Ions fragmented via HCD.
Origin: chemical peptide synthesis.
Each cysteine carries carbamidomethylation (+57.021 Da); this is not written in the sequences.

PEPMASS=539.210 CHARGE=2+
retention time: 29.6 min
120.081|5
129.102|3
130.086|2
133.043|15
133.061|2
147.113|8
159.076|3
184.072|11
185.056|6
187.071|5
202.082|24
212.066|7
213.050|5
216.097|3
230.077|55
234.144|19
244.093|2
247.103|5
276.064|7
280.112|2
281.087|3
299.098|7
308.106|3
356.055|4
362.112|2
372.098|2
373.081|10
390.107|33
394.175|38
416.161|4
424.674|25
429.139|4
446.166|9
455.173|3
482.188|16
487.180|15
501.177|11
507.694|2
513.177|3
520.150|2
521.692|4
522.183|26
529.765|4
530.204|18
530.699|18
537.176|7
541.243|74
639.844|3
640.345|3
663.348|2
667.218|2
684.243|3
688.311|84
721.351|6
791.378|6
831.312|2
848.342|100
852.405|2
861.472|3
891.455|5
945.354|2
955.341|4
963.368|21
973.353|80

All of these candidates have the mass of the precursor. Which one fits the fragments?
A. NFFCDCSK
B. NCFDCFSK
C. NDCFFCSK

(C)

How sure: 99%
Fragment ions: y1 at 147.113, y2 at 234.144, y3 at 394.175, y4 at 541.243, y5 at 688.311, y6 at 848.342, y6++ at 424.674, y7 at 963.368, y7++ at 482.188, b2 at 230.077, b3 at 390.107, b4 at 537.176, b5 at 684.243, y1-H2O at 129.102, y1-NH3 at 130.086, y6-NH3 at 831.312, y6-NH3++ at 416.161, y7-H2O at 945.354, b2-H2O at 212.066, b2-NH3 at 213.050, b3-H2O at 372.098, b3-NH3 at 373.081, b4-NH3 at 520.150, b5-NH3 at 667.218, a2 at 202.082, a3 at 362.112, p-H2O++ at 530.204, p-NH3++ at 530.699, internal DC at 276.064, internal CF-CO at 280.112, internal CF at 308.106, internal CFF at 455.173, immonium F at 120.081, immonium C(cam) at 133.043